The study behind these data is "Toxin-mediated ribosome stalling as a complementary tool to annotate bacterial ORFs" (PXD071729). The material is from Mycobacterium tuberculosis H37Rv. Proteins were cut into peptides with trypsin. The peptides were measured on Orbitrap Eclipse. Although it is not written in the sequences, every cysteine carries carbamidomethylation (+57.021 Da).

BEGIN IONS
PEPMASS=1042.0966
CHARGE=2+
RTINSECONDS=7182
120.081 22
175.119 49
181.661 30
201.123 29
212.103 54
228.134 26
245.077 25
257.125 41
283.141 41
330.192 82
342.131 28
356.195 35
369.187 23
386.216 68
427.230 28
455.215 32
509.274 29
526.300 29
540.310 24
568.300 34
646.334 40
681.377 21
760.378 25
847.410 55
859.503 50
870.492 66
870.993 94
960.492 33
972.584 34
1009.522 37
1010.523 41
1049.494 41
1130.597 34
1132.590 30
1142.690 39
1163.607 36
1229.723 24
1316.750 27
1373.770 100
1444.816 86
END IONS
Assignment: ANAVVAIAGSSGLIGSALTAALR (confident)
Mods: none
Chemical formula: C90H159N27O29
Bond coverage: 11 of 22
Source protein: Epimerase family protein Rv2216 (Rv2216, P9WGP7)
Measured neutral mass: 2082.179 Da
Order not fixed by the main ion series: A1-A3, V5-A6, G12-L13, G15-L22
Assigned peaks:
- 175.119: y1
- 257.125: b3
- 356.195: b4
- 509.274: b6-NH3
- 526.300: b6
- 859.503: y9
- 972.584: y10
- 1142.690: y12
- 1229.723: y13
- 1316.750: y14
- 1373.770: y15
- 1444.816: y16